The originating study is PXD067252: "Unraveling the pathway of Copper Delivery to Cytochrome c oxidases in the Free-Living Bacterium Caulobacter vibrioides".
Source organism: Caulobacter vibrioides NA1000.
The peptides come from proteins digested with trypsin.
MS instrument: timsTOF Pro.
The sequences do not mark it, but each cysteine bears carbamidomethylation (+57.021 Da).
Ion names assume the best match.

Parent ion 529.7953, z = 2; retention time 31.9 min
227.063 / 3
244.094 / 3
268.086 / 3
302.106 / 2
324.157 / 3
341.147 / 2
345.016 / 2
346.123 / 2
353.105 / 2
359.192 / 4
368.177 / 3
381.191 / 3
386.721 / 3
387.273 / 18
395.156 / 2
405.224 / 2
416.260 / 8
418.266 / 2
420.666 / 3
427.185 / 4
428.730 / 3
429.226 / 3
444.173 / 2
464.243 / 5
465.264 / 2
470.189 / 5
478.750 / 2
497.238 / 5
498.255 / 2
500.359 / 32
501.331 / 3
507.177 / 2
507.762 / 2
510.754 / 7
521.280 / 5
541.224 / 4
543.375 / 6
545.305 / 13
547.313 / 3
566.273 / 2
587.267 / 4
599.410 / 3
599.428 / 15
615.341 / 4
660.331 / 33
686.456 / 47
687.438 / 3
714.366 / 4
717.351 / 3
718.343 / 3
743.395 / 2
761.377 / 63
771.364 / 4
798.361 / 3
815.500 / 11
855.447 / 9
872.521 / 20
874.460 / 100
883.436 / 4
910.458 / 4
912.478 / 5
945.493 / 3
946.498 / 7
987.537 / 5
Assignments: y4 at 416.260 | y5 at 545.305 | y6 at 660.331 | y7 at 761.377 | y7²⁺ at 381.191 | y8 at 874.460 | y9 at 945.493 | y8-H2O²⁺ at 428.730 | y8-NH3²⁺ at 429.226 | y9-H2O²⁺ at 464.243 | precursor-NH3²⁺ at 521.280 | internal TDE at 346.123
Sequence: LALTDEGLAR, probability 0.99
Calculated monoisotopic mass: 1057.5768 Da
Intensity explained: 44%
Cleavages seen: 6 of 9
Organism: Caulobacter vibrioides
Order not fixed by the main ion series: G7-R10